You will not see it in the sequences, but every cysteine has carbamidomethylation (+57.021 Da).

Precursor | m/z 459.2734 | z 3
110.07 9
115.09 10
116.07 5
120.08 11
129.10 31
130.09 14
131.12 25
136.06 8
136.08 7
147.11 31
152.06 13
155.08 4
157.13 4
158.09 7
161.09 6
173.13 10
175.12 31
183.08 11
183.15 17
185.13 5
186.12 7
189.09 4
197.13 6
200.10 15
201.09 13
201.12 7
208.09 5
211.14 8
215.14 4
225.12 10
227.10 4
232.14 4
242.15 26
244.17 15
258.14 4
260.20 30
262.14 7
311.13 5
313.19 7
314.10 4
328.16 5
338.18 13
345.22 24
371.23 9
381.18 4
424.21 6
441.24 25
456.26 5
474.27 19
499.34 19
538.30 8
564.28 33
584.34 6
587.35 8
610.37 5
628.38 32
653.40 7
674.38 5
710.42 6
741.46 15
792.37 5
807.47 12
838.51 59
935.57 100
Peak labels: 147.11 -> y1 | 244.17 -> y2 | 499.34 -> y4 | 628.38 -> y5 | 741.46 -> y6 | 371.23 -> y6++ | 838.51 -> y7 | 935.57 -> y8 | 242.15 -> b2 | 313.19 -> b3 | 441.24 -> b4 | 538.30 -> b5 | 129.10 -> y1-H2O | 130.09 -> y1-NH3 | 610.37 -> y5-H2O | 225.12 -> b2-NH3 | 424.21 -> b4-NH3 | 183.15 -> internal-PI-CO | 200.10 -> internal-QA | 211.14 -> internal-PI | 328.16 -> internal-QAQ
Call: LQAQPPIEVRPK (very strong, 99%)
Chemical formula: C62H106N18O17 | Monoisotopic mass: 1374.7983 Da | Matched intensity: 52% | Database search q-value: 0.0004 | Order not shown by the fragments: L1-Q2, V9-R10

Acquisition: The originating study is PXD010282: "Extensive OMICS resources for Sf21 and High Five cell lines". Species in the dataset: Spodoptera frugiperda and Trichoplusia ni. The protease here was trypsin. Multiply charged fragments may be listed at their singly charged m/z, since the data were charge-deconvoluted.